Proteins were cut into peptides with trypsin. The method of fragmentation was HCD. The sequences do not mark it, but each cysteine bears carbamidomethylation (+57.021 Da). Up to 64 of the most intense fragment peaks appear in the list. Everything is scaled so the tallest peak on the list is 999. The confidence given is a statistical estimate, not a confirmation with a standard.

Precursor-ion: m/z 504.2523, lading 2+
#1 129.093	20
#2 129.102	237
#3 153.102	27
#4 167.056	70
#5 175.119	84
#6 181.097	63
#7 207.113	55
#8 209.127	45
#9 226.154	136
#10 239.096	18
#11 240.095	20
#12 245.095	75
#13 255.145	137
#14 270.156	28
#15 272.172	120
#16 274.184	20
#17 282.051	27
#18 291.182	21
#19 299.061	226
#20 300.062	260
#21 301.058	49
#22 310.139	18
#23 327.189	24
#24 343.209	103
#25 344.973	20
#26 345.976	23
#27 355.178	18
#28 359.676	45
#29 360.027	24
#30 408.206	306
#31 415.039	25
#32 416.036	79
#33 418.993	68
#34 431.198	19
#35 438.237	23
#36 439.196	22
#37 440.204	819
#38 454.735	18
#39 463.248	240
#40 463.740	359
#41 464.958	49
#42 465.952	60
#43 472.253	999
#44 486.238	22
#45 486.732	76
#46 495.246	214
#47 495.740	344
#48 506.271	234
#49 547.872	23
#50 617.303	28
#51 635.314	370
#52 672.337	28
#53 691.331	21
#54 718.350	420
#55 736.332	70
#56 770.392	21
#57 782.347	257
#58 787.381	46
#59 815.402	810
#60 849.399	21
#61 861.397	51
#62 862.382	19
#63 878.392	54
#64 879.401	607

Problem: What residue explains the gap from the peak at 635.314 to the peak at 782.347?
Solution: Here the gap is 147.033, a match for methionine (M) with oxidation with its residue mass of 147.035.

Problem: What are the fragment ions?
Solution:
175.12 y(1) +R
272.17 y(2) +P
343.21 y(3) +A
506.27 y(4) +Y
635.31 y(5) +E
782.35 y(6) +M[+15.9949]
879.40 y(7) +P
440.20 y(7) 2+
226.15 b(2) +KP
736.33 b(6)
255.15 y(2)-NH3
617.30 y(5)-H2O
718.35 y(6)-CH4SO
815.40 y(7)-CH4SO
861.40 y(7)-H2O
862.38 y(7)-NH3
408.21 y(7)-CH4SO 2+
431.20 y(7)-H2O 2+
209.13 b(2)-NH3
355.18 b(3)-H2O
438.24 b(4)-CH4SO
672.34 b(6)-CH4SO
472.25 precursor-CH4SO 2+
495.25 precursor-H2O 2+
495.74 precursor-NH3 2+
245.10 PM[+15.9949] internal

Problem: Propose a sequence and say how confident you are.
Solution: KPM[+15.9949]EYAPR
Posterior probability: 99%

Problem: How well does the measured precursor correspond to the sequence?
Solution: Taking 504.2526 as the calculated m/z, the error equals -0.5 ppm.